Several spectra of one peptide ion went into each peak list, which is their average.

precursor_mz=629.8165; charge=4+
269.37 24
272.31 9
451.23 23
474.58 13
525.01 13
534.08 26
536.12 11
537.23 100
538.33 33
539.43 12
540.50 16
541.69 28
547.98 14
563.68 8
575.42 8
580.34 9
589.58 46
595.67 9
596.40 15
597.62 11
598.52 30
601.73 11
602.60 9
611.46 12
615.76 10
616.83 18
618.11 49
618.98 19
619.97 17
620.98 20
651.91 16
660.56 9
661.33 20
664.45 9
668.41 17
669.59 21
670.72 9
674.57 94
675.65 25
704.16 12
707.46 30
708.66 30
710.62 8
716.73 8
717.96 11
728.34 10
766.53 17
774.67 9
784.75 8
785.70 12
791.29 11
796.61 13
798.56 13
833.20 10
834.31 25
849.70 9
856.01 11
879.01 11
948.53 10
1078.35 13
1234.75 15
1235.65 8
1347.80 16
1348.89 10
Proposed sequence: (itraq8)-AC(cam)PTDVLEMIPW(ox)DGC(cam)K(itraq8)
How sure: high, 95%
Alternative assignments: -
Mods: an iTRAQ 8-plex tag on the N-terminus, carbamidomethylation on C2, oxidation on W12, carbamidomethylation on C15 and an iTRAQ 8-plex tag on K16 | Elemental formula: C95[13C]14H174N26[15N]2O33S3 | Calculated mass: 2515.2371 Da | Intensity explained: 17% | Protein: Photosystem I iron-sulfur center (psaC, P62090) | Taxon: Arabidopsis thaliana | Order taken from the database: A1-C2, P3-D5, W12-D13
Explained peaks:
y7++	598.52
y11++	834.31
y1	451.23
b9++	661.33
b11++	766.53
y3	668.41
y2	611.46
b10++	717.96
b2	536.12
y9++	728.34
b6	948.53
b8++	595.67
y10++	784.75

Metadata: Sample organism: Arabidopsis thaliana. Method used for fragmentation: CID. MS2 resolution: low (0.5 m/z tolerance).